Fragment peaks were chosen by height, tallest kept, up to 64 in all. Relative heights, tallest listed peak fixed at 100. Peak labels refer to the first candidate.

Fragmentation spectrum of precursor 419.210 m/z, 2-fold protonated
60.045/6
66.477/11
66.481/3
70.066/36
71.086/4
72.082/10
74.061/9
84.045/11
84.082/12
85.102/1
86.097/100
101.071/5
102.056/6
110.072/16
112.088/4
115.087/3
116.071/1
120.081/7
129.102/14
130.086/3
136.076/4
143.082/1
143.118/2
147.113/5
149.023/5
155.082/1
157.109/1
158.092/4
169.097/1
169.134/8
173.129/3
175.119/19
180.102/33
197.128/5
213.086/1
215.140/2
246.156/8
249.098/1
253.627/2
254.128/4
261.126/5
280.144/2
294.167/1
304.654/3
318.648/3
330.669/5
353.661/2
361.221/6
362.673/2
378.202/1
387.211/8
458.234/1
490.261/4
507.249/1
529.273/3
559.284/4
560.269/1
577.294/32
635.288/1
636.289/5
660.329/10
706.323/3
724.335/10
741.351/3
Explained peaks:
ion	m/z
y1 +R	175.119
y3 +SV	361.221
y4 +E	490.261
y5 +S	577.294
y6 +M(ox)	724.335
y6^2	362.673
b2 +LM(ox)	261.126
y1-H2O	157.109
y1-NH3	158.092
y5-H2O	559.284
y5-NH3	560.269
y5-H2O^2	280.144
y6-CH4SO	660.329
y6-H2O	706.323
y6-CH4SO^2	330.669
y6-H2O^2	353.661
b2-CH4SO	197.128
parent-CH4SO^2	387.211
S immonium	60.045
V immonium	72.082
E-H2O immonium	84.045
L/I immonium	86.097
E immonium	102.056
R-NH3 immonium	112.088
Possible identities:
1. LM(ox)SESVR - almost certain, 99%
Elemental formula: C33H60N10O13S; Matched intensity: 53%; Backbone bonds with an ion: 5 of 6; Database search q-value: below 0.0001; From protein: succinate dehydrogenase (sdhA, Q1D6J1); Residues: 250-256; Protein's organism: Myxococcus xanthus; Measured neutral mass: 836.405 Da; Stretches of unproven order: S5-V6

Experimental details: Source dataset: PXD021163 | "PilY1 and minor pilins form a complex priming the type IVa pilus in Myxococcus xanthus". Taxon: Myxococcus xanthus DK 1622. Experimental condition: strain: DK1622 derivative. The enzyme used for digestion was trypsin. MS instrument: Q Exactive.